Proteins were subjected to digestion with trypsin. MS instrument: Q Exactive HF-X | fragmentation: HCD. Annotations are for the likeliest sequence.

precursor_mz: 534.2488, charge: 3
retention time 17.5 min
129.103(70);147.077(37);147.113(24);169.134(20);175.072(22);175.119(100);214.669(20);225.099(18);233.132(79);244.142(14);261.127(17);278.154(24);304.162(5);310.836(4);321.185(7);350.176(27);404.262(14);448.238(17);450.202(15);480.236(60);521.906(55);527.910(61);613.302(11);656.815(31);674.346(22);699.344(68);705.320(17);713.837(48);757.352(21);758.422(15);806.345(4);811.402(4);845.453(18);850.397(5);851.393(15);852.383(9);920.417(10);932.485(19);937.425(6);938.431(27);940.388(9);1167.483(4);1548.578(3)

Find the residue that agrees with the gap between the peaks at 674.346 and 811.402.
gap=137.056; residue=histidine (H); residue mass=137.059

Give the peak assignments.
y1 (175.119), y2 (304.162), y5 (674.346), y6 (811.402), y9^2 (613.302), y10^2 (656.815), y11^2 (713.837), y12^2 (757.352), b2 (175.072), y11-NH3^2 (705.320), a2 (147.077)

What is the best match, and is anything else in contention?
SSNSEREHEQIER
Reliability: very strong, 99%

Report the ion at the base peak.
m/z 175.119, ion y1, the last residue (R), charge 1+.

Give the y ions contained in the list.
y1, y2, y5, y6, y9, y10, y11 and y12.

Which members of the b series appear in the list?
b2.

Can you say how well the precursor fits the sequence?
Calc. m/z 534.2485, error +0.5 ppm.